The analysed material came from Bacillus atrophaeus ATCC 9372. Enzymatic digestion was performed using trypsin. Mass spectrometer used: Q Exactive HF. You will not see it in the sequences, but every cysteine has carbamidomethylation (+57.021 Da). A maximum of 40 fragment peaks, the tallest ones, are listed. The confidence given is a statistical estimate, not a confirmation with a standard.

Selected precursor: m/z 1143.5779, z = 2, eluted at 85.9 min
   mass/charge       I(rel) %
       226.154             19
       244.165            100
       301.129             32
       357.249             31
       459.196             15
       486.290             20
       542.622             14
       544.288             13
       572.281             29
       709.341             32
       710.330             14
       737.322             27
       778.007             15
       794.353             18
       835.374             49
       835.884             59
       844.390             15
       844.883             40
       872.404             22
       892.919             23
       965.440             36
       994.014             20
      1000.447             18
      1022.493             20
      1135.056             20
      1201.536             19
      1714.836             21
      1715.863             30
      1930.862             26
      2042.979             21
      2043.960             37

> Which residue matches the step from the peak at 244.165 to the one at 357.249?
Gap of 113.084 observed, consistent with residue mass 113.084 for leucine or isoleucine (L/I).

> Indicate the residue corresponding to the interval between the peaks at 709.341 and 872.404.
Gap of 163.063 observed, consistent with residue mass 163.063 for tyrosine (Y).

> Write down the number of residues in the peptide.
Residues: 20.

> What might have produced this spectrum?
{"HYSALHYQAEGTDLTIELPK": 0.99}

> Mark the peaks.
226.15 (y2-H2O), 244.17 (y2), 301.13 (b2), 357.25 (y3), 459.20 (b4), 486.29 (y4), 544.29 (a5), 572.28 (b5), 709.34 (b6), 737.32 (b13^2), 835.37 (b15-H2O^2), 844.39 (b15^2), 872.40 (b7), 965.44 (b17^2), 1135.06 (parent-NH3^2), 2042.98 (b18)

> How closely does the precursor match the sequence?
Error +3.7 ppm vs. calculated m/z 1143.5737.